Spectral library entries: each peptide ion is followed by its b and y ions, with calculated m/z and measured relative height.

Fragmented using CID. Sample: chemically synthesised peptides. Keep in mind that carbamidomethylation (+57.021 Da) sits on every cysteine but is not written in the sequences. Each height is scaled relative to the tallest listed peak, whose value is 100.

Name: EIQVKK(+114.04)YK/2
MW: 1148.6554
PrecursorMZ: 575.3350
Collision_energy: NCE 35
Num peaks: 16
243.134 6 b2
310.176 23 y2
340.708 2 y4++
371.193 32 b3
390.242 2 y5++
454.272 53 y6++
470.261 15 b4
502.282 5 b7++
510.814 94 y7++
552.314 74 y3
598.356 3 b5
680.409 100 y4
779.477 76 y5
840.494 8 b6
907.536 38 y6
1003.557 23 b7

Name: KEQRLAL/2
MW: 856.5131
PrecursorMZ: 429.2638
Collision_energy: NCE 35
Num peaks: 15
132.102 5 y1
203.139 6 y2
258.145 4 b2
271.656 1 b4++
316.223 2 y3
328.198 7 b5++
363.716 58 b6++
365.216 3 y6++
386.203 5 b3
472.324 7 y4
542.305 6 b4
600.383 62 y5
655.389 6 b5
726.426 8 b6
729.425 100 y6

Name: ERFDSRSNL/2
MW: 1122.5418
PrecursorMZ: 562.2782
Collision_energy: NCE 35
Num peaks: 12
286.151 4 b2
396.193 9 b6++
419.706 6 y7++
433.219 4 b3
439.709 4 b7++
489.278 5 y4
496.731 58 b8++
497.757 100 y8++
548.246 89 b4
576.310 88 y5
691.337 5 y6
838.405 15 y7